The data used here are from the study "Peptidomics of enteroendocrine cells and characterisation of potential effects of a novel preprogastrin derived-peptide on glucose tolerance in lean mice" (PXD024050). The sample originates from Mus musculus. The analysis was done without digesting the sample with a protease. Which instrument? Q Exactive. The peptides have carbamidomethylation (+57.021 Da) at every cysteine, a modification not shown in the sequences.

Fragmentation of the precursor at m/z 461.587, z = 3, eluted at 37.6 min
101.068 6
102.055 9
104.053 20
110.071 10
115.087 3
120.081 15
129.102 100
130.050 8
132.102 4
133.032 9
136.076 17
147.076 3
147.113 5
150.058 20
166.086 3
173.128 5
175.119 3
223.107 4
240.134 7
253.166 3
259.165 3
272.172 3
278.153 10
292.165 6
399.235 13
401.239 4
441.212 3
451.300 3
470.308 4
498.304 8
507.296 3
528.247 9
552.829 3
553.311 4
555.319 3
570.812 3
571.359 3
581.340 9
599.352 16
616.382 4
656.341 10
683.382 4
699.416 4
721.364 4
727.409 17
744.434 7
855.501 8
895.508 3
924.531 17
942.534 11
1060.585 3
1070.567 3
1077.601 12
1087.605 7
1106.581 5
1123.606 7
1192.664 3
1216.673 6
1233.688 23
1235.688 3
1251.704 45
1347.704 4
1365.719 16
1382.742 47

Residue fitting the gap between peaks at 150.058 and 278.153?
The gap equals 128.095 and corresponds to lysine (K), which has a residue mass of 128.095.

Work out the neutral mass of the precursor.
Multiplying (m/z − 1.00728) by 3 gives a neutral mass of 1381.739 Da.

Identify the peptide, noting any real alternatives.
1) [Acetyl]-SIRVTQKSYKM - almost certain

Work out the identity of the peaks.
| m/z | ion |
|---|---|
| 102.055 | a1 |
| 104.053 | imm. M |
| 130.050 | b1 |
| 136.076 | imm. Y |
| 150.058 | y1 |
| 278.153 | y2 |
| 292.165 | internal YK |
| 399.235 | b3 |
| 441.212 | y3 |
| 470.308 | a4 |
| 498.304 | b4 |
| 507.296 | internal KSYK |
| 528.247 | y4 |
| 570.812 | y9^2+ |
| 571.359 | a5 |
| 581.340 | b5-H2O |
| 599.352 | b5 |
| 656.341 | y5 |
| 699.416 | a6 |
| 727.409 | b6 |
| 855.501 | b7 |
| 924.531 | b8-H2O |
| 942.534 | b8 |
| 1216.673 | b10-NH3 |
| 1233.688 | b10 |
| 1235.688 | y10-H2O |
| 1382.742 | parent |

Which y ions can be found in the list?
y1, y2, y3, y4, y5 and y9.

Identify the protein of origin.
Keratin, type II cytoskeletal 8 (Krt8, P11679), residues 2 to 12.

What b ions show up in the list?
b1, b3, b4, b5, b6, b7, b8 and b10.

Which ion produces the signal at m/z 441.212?
m/z 441.212 is due to y3, that is, the last 3 residues (YKM), charge 1+.